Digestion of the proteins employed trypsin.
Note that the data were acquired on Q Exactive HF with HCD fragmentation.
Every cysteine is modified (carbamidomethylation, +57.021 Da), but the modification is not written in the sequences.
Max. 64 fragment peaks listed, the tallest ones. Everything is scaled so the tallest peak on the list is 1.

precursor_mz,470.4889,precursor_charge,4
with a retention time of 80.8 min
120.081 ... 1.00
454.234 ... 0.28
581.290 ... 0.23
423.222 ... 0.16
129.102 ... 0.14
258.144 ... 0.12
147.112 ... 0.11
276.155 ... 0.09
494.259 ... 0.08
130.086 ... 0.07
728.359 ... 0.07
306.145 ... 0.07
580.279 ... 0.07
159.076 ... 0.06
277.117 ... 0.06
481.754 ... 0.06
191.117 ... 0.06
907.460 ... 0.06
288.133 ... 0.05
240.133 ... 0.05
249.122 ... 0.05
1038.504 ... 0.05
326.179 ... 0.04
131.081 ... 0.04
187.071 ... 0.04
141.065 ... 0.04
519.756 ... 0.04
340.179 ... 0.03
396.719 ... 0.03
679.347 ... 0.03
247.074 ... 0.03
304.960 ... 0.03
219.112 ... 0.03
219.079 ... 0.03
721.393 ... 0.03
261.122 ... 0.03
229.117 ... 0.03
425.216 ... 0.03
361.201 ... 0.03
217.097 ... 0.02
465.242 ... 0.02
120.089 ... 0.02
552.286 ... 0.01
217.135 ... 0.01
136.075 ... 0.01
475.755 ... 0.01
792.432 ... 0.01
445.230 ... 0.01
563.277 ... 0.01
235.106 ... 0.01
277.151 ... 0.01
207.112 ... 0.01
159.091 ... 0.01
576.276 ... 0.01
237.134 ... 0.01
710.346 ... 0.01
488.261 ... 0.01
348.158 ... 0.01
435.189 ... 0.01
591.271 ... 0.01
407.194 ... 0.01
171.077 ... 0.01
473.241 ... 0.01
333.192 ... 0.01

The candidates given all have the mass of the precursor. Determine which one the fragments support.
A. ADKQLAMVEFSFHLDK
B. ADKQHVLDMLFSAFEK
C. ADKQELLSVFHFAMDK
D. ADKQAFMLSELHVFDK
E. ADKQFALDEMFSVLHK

Best fit: B

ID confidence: almost certain, 99%
Explained peaks:
147.112,y1
276.155,y2
423.222,y3
494.259,y4
581.290,y5
728.359,y6
187.071,b2
580.279,b5
679.347,b6
340.179,b6^2
792.432,b7
396.719,b7^2
907.460,b8
454.234,b8^2
1038.504,b9
519.756,b9^2
129.102,y1-H2O
130.086,y1-NH3
258.144,y2-H2O
563.277,y5-H2O
710.346,y6-H2O
425.216,b4-H2O
445.230,b8-H2O^2
159.076,a2
552.286,a5
191.117,int AF-CO
207.112,int FS-CO
217.097,int FS-H2O
219.079,int DM-CO
219.112,int AF
229.117,int LD
235.106,int FS
237.134,int HV
247.074,int DM
249.122,int FE-CO
277.117,int FE
288.133,int FSA-H2O
306.145,int FSA
435.189,int SAFE
465.242,int HVLD
473.241,int LDML
120.081,immonium F